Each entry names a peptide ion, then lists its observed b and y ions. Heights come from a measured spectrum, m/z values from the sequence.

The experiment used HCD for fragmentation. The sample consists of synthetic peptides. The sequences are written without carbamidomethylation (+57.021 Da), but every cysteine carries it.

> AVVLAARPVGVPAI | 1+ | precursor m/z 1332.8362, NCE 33
171.113/12 b2+
270.181/56 b3+
300.192/32 y3+
383.265/44 b4+
454.302/34 b5+
525.340/31 b6+
652.403/26 y7+
681.441/100 b7+
808.504/12 y8+
877.562/10 b9+
934.583/11 b10+
950.578/16 y10+
1033.652/27 b11+
1201.742/20 b13+

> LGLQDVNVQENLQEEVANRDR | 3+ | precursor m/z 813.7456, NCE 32
171.113/25 b2+
175.119/54 y1+
284.197/18 b3+
290.146/5 y2+
316.167/4 y5++
412.255/13 b4+
527.282/12 b5+
615.315/9 y10++
631.327/6 y5+
672.337/24 y11++
730.395/7 y6+
736.858/18 y12++
800.887/53 y13++
850.422/34 y14++
859.438/9 y7+
907.443/100 y15++
956.977/52 y16++
1014.491/66 y17++
1163.573/8 y20++

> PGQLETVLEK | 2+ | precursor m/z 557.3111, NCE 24
147.113/56 y1+
155.081/46 b2+
276.155/39 y2+
283.140/96 b3+
389.239/36 y3+
396.224/45 b4+
480.274/32 y8++
488.308/11 y4+
525.267/38 b5+
589.356/50 y5+
626.314/10 b6+
718.398/100 y6+
725.383/24 b7+
831.482/91 y7+
838.467/23 b8+
959.541/45 y8+
967.509/33 b9+
1016.562/95 y9+

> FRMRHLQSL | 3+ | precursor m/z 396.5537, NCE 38
110.071/100 immonium H
132.102/63 y1+
219.134/25 y2+
296.163/40 b4++
304.177/11 b2+
364.692/76 b5++
421.234/40 b6++
435.217/6 b3+
485.264/21 b7++
591.318/50 b4+

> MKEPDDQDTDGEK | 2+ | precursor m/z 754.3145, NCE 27
147.113/4 y1+
260.143/36 b2+
276.155/1 y2+
333.177/11 y3+
389.185/69 b3+
448.204/2 y4+
486.238/1 b4+
549.251/9 y5+
560.225/9 y10++
601.265/3 b5+
624.747/4 y11++
664.278/5 y6+
681.262/1 b12++
688.794/14 y12++
716.292/6 b6+
792.337/9 y7+
844.351/1 b7+
907.364/8 y8+
959.378/4 b8+
1022.391/4 y9+
1060.425/1 b9+
1119.444/100 y10+
1175.452/6 b10+
1232.474/1 b11+
1248.486/32 y11+
1361.516/4 b12+
1376.581/2 y12+

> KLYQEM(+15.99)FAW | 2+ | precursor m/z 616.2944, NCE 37
205.097/100 y1+
242.186/8 b2+
276.134/27 y2+
331.679/5 b5++
405.197/8 b6++
405.250/14 b3+
533.308/14 b4+
662.351/41 b5+
809.386/39 b6+
956.455/13 b7+
1027.492/8 b8+

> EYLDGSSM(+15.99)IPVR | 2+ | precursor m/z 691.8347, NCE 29
175.119/11 y1+
274.187/2 y2+
293.113/70 b2+
359.699/1 y6++
371.240/100 y3+
403.215/1 y7++
406.197/5 b3+
431.726/2 y8++
484.324/15 y4+
489.240/3 y9++
521.224/3 b4+
545.782/11 y10++
578.246/1 b5+
627.313/2 y11++
631.360/11 y5+
665.278/1 b6+
718.392/33 y6+
752.310/1 b7+
805.424/20 y7+
862.445/65 y8+
899.345/2 b8+
977.472/93 y9+
1012.429/1 b9+
1090.556/38 y10+
1253.620/1 y11+

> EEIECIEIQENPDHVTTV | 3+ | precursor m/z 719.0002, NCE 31
110.071/39 immonium H
118.086/26 y1+
219.134/11 y2+
259.092/100 b2+
372.177/32 b3+
501.219/30 b4+
661.250/45 b5+
768.389/28 y7+
774.334/38 b6+
882.432/21 y8+
903.376/45 b7+
1011.474/23 y9+
1139.533/15 y10+

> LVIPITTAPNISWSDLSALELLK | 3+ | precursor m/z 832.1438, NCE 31
147.113/40 y1+
213.160/100 b2+
260.197/26 y2+
326.244/14 b3+
373.281/23 y3+
423.297/6 b4+
502.324/22 y4+
615.408/15 y5+
686.445/24 y6+
773.477/66 y7+
843.459/5 y15++
886.561/20 y8+
1001.588/35 y9+
1088.620/63 y10+
1274.699/21 y11+
1361.731/25 y12+
1685.911/6 y15+

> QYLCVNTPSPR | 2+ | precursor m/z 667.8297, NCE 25
175.119/1 y1+
272.172/9 y2+
292.129/42 b2+
359.204/5 y3+
405.213/34 b3+
456.257/65 y4+
465.727/16 y8++
522.269/14 y9++
557.304/32 y5+
565.244/4 b4+
603.800/5 y10++
664.312/3 b5+
671.347/96 y6+
770.416/63 y7+
879.403/2 b7+
930.446/100 y8+
1043.530/90 y9+
1206.594/6 y10+

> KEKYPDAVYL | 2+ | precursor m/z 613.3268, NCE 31
132.102/9 y1+
258.145/5 b2+
295.165/100 y2+
381.195/3 b6++
386.240/8 b3+
416.714/18 b7++
466.248/25 b8++
547.779/7 b9++
549.303/18 b4+
646.356/3 b5+
677.350/4 y6+
761.383/8 b6+
832.420/23 b7+
931.488/96 b8+
968.509/5 y8+
1094.552/8 b9+

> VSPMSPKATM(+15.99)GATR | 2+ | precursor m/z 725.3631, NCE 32
175.119/6 y1+
187.108/5 b2+
284.160/3 b3+
474.750/12 y9++
502.233/4 b5+
518.266/21 y10++
632.313/100 y12++
652.308/5 y6+
675.829/29 y13++
723.345/6 y7+
948.493/37 y9+
1035.525/14 y10+
1166.566/4 y11+
1263.618/8 y12+